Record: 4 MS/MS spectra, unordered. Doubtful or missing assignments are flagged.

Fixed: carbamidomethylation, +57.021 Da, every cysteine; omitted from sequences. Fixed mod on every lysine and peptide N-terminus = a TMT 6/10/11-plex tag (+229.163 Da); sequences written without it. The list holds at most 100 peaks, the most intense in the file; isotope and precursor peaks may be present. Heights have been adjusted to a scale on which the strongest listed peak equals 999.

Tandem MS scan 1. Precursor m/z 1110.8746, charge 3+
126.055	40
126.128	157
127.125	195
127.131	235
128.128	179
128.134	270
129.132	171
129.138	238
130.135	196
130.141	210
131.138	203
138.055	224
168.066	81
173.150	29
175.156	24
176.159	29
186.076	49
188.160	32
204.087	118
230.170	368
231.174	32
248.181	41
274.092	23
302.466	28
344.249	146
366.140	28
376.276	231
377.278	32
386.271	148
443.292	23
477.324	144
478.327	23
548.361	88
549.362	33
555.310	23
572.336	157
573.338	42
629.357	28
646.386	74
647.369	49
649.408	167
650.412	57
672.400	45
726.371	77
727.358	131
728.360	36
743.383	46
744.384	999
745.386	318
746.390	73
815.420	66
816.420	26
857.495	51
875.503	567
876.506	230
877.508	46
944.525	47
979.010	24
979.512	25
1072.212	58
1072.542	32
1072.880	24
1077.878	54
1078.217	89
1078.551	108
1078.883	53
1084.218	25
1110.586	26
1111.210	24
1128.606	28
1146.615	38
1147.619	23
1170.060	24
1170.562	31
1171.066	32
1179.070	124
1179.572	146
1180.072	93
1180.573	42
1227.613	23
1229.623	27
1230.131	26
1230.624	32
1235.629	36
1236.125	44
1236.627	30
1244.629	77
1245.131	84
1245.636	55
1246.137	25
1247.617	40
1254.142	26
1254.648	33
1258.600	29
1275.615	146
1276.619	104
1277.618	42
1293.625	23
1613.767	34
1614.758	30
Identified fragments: -
Match: no confident match
Neutral mass: 3329.602 Da

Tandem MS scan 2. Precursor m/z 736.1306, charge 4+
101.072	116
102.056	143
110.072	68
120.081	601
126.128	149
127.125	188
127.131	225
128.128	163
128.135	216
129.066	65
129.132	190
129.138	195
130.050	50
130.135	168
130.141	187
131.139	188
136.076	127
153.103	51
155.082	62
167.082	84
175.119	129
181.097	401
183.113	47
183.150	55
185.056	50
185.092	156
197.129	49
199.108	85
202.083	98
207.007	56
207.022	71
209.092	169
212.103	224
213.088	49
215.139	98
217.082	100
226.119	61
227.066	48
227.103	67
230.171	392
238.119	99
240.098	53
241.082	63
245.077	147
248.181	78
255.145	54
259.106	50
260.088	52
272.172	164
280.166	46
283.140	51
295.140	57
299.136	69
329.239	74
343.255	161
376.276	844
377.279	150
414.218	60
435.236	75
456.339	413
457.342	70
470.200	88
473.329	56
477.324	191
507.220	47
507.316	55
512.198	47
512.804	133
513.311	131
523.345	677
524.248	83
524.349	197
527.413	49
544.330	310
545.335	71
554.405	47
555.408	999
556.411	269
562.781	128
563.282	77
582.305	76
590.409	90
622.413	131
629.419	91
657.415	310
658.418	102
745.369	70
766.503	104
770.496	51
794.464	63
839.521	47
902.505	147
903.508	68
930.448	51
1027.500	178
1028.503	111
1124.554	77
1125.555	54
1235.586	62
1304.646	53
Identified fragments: y1 = 175.119, y2 = 272.172, y3 = 435.236, y4 = 582.305, y5 = 745.369, y7 = 930.448, y8 = 1027.500, y9 = 1124.554, y9²⁺ = 562.781, b1 = 343.255, b2 = 456.339, b3 = 555.408, b5 = 766.503, y2-NH3 = 255.145, y4-NH3²⁺ = 283.140, y11-H3PO4 = 1304.646, a3 = 527.413, internal SNG = 259.106, internal PNS = 299.136, internal PNSNG = 470.200, imm(Q) = 101.072, imm(F) = 120.081, imm(Y) = 136.076, cleaved tag = 230.171, tag reporter = 126.128, tag reporter = 127.125, tag reporter = 127.131, tag reporter = 128.128, tag reporter = 128.135, tag reporter = 129.132, tag reporter = 129.138, tag reporter = 130.135, tag reporter = 130.141, tag reporter = 131.139, b2 M+1 = 457.342, b3 M+1 = 556.411, y9²⁺ M+1 = 563.282, y8 M+1 = 1028.503, y9 M+1 = 1125.555
Match: LIVPNSNGVITTTPT(+79.97)PPGQYFYPR [45%]; or LIVPNSNGVITTT(+79.97)PTPPGQYFYPR [30%]; or LIVPNSNGVIT(+79.97)TTPTPPGQYFYPR [10%]; or LIVPNSNGVITT(+79.97)TPTPPGQYFYPR [10%]
The site of the modification is ambiguous.
Neutral mass: 2940.493 Da

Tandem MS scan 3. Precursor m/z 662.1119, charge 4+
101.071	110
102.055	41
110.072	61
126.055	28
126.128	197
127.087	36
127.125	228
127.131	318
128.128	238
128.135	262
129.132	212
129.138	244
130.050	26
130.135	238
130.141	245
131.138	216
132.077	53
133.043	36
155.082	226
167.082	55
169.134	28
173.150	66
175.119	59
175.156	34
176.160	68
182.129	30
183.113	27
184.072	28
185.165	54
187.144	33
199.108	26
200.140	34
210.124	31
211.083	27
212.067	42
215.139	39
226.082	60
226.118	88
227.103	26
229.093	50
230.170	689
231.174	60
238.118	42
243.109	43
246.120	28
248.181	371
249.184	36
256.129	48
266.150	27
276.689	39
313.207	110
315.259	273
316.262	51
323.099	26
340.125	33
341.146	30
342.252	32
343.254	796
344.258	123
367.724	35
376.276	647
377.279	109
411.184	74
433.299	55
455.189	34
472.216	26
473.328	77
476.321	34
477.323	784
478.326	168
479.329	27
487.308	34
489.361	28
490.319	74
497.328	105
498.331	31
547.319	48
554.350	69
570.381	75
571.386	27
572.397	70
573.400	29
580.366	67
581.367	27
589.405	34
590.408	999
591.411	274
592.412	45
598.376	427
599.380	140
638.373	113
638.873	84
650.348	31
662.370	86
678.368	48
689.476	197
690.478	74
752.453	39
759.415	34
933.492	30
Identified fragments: -
Match: unassigned
Neutral mass: 2644.418 Da

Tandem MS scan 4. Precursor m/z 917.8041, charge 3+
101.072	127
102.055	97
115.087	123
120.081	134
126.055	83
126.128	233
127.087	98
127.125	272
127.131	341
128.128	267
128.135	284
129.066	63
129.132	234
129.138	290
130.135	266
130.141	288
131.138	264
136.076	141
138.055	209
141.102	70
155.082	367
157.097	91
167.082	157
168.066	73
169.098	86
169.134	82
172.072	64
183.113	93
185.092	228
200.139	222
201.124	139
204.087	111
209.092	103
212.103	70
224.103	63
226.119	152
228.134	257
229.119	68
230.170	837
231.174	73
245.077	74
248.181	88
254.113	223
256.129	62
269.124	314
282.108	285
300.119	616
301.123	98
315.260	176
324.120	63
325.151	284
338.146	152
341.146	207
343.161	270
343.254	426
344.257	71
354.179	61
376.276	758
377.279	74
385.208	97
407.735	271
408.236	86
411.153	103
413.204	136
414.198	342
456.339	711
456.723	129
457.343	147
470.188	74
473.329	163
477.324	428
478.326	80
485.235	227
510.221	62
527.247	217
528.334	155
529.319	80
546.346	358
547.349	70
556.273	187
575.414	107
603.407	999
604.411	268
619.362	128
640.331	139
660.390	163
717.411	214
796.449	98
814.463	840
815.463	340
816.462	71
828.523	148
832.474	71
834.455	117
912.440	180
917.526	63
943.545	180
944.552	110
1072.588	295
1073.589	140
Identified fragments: y1 = 376.276, y2 = 477.324, y6 = 912.440, y6²⁺ = 456.723, b1 = 343.254, b2 = 456.339, b3 = 603.407, b5 = 828.523, b6 = 943.545, b7 = 1072.588, y3-H3PO4 = 546.346, y4-H3PO4 = 660.390, y5-H3PO4 = 717.411, y6-H3PO4 = 814.463, y6-H3PO4²⁺ = 407.735, a1 = 315.260, a3 = 575.414, internal PGN = 269.124, internal PSD-H2O = 282.108, internal PSD = 300.119, internal PQD = 341.146, internal DLN = 343.161, internal PSDL = 413.204, internal PQDE = 470.188, internal PSDLN = 527.247, internal PSDLNL = 640.331, imm(Q) = 101.072, imm(E) = 102.055, imm(F) = 120.081, cleaved tag = 230.170, tag reporter = 126.128, tag reporter = 127.125, tag reporter = 127.131, tag reporter = 128.128, tag reporter = 128.135, tag reporter = 129.132, tag reporter = 129.138, tag reporter = 130.135, tag reporter = 130.141, tag reporter = 131.138, cleaved tag M+1 = 231.174, internal PSD M+1 = 301.123, b1 M+1 = 344.257, y1 M+1 = 377.279, y6-H3PO4²⁺ M+1 = 408.236, b2 M+1 = 457.343, y2 M+1 = 478.326, y3-H3PO4 M+1 = 547.349, b3 M+1 = 604.411, y6-H3PO4 M+1 = 815.463, y6-H3PO4 M+2 = 816.462, b6 M+1 = 944.552, b7 M+1 = 1073.589
Match: IIFPQDEPSDLNLQPGNS(+79.97)TK [98%]
Mods: phosphorylation on S18 | Precursor error: -1.1 ppm | Neutral mass: 2750.390 Da | Order not fixed by the main ion series: P4-Q5, P8-Q14, P15-S18

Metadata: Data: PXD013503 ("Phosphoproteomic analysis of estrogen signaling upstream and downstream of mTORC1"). The material is from Homo sapiens. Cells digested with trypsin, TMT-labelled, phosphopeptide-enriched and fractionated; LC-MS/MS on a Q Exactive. The data come from Q Exactive.